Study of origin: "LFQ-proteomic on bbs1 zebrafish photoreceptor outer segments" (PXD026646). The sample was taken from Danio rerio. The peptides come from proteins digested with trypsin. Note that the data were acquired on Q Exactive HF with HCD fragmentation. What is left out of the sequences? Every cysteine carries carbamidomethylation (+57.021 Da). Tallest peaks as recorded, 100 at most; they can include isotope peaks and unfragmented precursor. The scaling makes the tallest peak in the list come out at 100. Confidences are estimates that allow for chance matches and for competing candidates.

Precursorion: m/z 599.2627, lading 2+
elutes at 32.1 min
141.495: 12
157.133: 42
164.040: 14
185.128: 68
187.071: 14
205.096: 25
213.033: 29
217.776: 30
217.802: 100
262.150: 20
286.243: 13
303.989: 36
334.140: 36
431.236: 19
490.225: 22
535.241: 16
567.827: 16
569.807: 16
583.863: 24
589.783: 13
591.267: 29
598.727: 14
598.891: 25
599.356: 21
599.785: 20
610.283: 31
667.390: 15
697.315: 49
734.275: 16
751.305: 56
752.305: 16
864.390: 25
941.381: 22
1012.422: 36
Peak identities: y5 at 490.225, y6 +T at 591.267, y7 +C at 751.305, y8 +L at 864.390, b2 +FG at 205.096, b3 +E at 334.140, y7-NH3 at 734.275, y7 M+1 at 752.305
Plausible peptides:
#1 FGELCTGDNGK	confident
Formula: C49H76N14O19S
Calculated monoisotopic mass: 1196.5132 Da
Mass error: -2.0 ppm
Share of listed intensity explained: 24%
Backbone bonds with an ion: 5 of 10
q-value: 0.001
Protein's organism: Danio rerio
Observed mass: 1196.511 Da
Order taken from the database: F1-G2, G7-K11